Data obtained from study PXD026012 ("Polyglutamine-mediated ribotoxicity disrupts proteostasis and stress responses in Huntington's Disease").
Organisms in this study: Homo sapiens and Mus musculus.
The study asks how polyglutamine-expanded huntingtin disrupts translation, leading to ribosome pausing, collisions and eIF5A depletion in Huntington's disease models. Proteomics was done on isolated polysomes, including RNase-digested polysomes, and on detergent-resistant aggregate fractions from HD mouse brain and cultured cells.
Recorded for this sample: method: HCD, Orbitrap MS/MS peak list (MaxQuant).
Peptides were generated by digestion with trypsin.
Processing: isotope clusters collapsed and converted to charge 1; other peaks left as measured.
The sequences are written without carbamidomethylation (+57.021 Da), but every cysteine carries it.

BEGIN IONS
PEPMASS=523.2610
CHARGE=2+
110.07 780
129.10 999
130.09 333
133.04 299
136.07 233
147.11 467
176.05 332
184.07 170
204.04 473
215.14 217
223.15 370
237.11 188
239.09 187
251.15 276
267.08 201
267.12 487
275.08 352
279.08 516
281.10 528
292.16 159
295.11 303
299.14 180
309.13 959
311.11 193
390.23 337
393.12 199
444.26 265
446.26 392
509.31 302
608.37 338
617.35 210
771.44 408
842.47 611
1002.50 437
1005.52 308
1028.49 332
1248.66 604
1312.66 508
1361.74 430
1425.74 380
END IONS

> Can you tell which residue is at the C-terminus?
Lysine (K)

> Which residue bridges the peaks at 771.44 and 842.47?
Taking the difference yields 71.03, in agreement with alanine (A), residue mass 71.04.

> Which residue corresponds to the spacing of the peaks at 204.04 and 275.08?
The separation is 71.04, consistent with alanine (A) at residue mass 71.04.

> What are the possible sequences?
[Carbamyl]-CAYVYKAK
Confidence: probable, 90%
Next best: -

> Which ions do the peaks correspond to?
129.10	y1-H2O
130.09	y1-NH3
133.04	imm(C(cam))
136.07	imm(Y)
147.11	y1
176.05	a1
204.04	b1
275.08	b2
509.31	y4
608.37	y5
771.44	y6
842.47	y7

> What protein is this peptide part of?
Large ribosomal subunit protein eL33 (RPL35A, P18077, Homo sapiens), residues 47 to 54; number of other genes with the same peptide: 1.

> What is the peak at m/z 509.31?
m/z 509.31 is y4: the last 4 residues (YKAK), charge 1+.